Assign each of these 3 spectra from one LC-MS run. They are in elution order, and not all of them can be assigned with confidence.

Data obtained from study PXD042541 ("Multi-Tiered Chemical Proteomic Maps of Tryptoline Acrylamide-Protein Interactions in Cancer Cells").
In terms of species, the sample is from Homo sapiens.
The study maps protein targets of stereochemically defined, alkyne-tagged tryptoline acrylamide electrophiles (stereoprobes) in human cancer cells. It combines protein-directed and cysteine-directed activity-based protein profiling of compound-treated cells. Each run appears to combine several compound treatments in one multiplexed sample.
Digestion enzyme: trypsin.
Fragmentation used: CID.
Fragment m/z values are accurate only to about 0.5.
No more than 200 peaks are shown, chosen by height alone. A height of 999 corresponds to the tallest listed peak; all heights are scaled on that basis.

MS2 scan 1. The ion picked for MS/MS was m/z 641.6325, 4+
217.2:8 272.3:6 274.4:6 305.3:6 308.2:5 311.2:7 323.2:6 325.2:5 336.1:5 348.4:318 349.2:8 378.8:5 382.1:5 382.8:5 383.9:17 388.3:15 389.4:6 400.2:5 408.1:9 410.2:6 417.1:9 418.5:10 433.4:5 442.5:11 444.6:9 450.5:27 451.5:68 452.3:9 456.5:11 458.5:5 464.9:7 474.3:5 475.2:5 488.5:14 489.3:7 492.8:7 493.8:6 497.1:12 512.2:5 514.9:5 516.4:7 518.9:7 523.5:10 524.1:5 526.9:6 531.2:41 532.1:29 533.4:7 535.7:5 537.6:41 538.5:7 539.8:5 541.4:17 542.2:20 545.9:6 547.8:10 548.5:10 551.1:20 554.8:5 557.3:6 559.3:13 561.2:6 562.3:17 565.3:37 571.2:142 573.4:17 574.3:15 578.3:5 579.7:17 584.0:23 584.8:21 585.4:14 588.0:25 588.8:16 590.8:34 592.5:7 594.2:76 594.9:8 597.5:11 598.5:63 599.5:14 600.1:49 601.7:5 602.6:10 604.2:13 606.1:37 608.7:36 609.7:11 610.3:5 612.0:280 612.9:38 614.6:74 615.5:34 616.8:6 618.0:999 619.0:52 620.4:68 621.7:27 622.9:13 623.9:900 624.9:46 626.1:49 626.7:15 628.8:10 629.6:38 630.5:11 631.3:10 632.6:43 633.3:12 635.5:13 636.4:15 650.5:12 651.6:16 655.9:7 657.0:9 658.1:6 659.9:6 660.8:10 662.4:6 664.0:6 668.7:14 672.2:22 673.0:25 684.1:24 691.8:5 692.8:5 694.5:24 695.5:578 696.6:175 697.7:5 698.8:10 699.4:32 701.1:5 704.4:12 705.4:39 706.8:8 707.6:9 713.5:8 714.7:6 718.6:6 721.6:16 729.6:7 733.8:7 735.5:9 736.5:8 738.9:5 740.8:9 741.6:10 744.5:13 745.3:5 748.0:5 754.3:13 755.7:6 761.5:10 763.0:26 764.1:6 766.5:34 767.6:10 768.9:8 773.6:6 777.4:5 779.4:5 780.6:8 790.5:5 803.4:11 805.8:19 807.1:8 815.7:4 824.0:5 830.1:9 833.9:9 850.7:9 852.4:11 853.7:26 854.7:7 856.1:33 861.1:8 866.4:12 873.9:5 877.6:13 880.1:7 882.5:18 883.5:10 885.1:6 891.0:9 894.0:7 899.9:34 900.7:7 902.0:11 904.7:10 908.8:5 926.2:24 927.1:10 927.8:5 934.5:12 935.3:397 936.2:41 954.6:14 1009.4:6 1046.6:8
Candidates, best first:
1) TK(tmtpro)VEATK(tmtpro)NETSAPFK(tmtpro): 0.99
Modified residues: a TMTpro tag on K2, a TMTpro tag on K7 and a TMTpro tag on K15 | Chemical formula: C96[13C]21H194N22[15N]6O34 | Mass error: +6.6 ppm | Matched intensity: 42% | Backbone bonds with an ion: 6 of 14 | Precursor neutral mass: 2562.501 Da | Residues the ladder does not order: T1-K7, N8-T10
Interpreted peaks:
451.5	y1
598.5	y2
695.5	y3
348.4	y3++
766.5	y4
853.7	y5
684.1	b7++
856.1	b10++
571.2	b10+++
935.3	b12++
623.9	b12+++
452.3	y1 isotope
599.5	y2 isotope
696.6	y3 isotope
767.6	y4 isotope
854.7	y5 isotope

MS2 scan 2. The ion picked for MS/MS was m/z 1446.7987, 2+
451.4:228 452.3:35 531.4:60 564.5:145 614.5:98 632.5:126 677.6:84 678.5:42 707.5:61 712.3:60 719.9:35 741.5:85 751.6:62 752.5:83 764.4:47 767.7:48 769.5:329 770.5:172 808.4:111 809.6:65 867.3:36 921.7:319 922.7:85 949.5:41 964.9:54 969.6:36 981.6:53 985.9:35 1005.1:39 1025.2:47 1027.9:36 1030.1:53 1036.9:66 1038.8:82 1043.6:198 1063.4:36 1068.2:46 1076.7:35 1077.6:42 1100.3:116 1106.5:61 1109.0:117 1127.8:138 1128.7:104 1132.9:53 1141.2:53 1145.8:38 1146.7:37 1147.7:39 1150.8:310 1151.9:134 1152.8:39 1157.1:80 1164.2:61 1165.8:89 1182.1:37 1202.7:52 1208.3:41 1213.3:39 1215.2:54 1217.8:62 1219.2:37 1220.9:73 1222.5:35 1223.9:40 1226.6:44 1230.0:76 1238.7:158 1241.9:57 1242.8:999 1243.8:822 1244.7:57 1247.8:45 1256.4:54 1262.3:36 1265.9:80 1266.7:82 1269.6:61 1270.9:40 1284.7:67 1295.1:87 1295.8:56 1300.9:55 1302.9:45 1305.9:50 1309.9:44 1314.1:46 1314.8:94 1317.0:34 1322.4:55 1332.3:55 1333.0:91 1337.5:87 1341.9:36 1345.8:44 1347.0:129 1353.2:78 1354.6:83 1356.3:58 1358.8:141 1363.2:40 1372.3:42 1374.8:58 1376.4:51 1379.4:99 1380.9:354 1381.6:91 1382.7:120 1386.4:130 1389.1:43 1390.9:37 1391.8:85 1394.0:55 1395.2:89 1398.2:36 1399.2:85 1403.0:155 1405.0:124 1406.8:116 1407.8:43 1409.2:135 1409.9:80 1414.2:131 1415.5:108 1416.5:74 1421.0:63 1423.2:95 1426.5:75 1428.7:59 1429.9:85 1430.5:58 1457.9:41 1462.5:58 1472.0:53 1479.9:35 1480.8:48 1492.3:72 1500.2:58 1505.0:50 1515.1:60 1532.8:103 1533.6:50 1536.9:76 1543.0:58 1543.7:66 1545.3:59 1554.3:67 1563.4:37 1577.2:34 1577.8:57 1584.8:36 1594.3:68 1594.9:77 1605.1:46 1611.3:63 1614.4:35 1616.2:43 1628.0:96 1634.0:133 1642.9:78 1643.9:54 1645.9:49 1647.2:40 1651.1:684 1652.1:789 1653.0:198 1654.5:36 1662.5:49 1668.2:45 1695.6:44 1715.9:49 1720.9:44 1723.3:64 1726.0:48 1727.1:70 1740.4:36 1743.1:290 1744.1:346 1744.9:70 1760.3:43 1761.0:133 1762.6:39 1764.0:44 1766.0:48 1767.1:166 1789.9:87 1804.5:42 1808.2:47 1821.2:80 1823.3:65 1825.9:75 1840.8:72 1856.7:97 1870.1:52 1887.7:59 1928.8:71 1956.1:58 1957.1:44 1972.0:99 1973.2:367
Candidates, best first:
1) (tmtpro)-IITHPNFN(deam)GNTLDNDIMLIK(tmtpro): 0.90
Modified residues: a TMTpro tag on the N-terminus, deamidation on N8 and a TMTpro tag on K20 | Chemical formula: C117[13C]14H212N28[15N]4O38S | Mass error: +4.0 ppm | Matched intensity: 39% | Backbone bonds with an ion: 14 of 19 | Precursor neutral mass: 2891.583 Da | Residues the ladder does not order: I1-I2, P5-F7, G9-N10, T11-L12
Interpreted peaks:
451.4	y1
564.5	y2
677.6	y3
808.4	y4
921.7	y5
1036.9	y6
1150.8	y7
1265.9	y8
1479.9	y10
1651.1	y12
1766.0	y13
531.4	b2
632.5	b3
769.5	b4
1127.8	b7
1242.8	b8
1628.0	b12
1743.1	b13
1972.0	b15
1247.8	y8-H2O
1634.0	y12-NH3
614.5	b3-H2O
751.6	b4-H2O
1726.0	b13-NH3
741.5	a4
452.3	y1 isotope
678.5	y3 isotope
770.5	b4 isotope
809.6	y4 isotope
922.7	y5 isotope
1128.7	b7 isotope
1151.9	y7 isotope
1243.8	b8 isotope
1652.1	y12 isotope
1744.1	b13 isotope

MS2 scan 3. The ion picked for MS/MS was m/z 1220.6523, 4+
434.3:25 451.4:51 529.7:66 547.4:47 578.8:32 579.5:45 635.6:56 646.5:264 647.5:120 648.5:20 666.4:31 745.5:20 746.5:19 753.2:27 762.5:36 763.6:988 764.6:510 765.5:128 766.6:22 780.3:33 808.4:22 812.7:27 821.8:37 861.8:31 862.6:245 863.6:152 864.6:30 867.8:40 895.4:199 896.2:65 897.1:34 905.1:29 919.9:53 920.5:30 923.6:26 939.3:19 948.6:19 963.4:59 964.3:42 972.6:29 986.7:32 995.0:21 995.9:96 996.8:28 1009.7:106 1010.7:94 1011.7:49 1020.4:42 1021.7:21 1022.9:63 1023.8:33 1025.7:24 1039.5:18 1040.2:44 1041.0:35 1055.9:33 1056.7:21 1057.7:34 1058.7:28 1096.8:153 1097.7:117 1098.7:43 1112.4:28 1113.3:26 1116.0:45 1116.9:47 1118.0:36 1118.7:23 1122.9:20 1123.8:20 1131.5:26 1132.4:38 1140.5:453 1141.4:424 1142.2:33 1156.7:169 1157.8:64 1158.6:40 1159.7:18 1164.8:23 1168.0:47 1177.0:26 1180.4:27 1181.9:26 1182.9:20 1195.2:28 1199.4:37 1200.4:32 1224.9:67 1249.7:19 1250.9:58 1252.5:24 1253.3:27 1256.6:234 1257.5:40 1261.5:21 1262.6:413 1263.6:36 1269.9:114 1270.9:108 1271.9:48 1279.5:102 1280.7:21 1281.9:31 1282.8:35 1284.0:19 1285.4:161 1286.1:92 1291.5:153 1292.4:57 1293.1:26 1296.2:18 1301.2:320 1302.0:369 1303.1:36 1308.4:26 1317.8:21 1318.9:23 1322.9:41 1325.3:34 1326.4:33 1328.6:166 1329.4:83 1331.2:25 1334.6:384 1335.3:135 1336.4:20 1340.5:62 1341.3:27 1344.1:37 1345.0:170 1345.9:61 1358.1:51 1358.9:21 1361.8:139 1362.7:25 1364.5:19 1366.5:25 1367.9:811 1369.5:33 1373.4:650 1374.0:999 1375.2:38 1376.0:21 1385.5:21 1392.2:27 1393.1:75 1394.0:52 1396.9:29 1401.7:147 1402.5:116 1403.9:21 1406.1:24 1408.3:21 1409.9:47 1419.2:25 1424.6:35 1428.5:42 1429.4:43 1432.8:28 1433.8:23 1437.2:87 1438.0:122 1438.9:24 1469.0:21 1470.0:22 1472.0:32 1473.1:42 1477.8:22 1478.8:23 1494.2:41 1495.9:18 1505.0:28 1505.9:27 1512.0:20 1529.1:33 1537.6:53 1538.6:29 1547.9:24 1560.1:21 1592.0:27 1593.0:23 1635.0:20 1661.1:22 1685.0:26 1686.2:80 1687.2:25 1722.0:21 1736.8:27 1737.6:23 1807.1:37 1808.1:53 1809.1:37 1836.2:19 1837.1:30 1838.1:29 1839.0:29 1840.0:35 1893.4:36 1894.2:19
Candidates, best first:
1) (tmtpro)-ELVPDQAVISDSTFSLAN(deam)SPGSESVTK(tmtpro)DDALSFVPSQK(tmtpro): 0.30
2) (tmtpro)-ELVPDQAVISDSTFSLANSPGSESVTK(tmtpro)DDALSFVPSQ(deam)K(tmtpro): 0.25
Precursor neutral mass: 4878.580 Da
Interpreted peaks (top candidate):
451.4	y1
579.5	y2
666.4	y3
763.6	y4
862.6	y5
1009.7	y6
1096.8	y7
1301.2	y19++
1401.7	y21++
1437.2	y22++
434.3	b1
547.4	b2
646.5	b3
986.7	b6
1057.7	b7
1156.7	b8
1269.9	b9
1807.1	b14
1140.5	b19++
1335.3	y20-H2O++
647.5	b3 isotope
764.6	y4 isotope
863.6	y5 isotope
1058.7	b7 isotope
1097.7	y7 isotope
1157.8	b8 isotope
1270.9	b9 isotope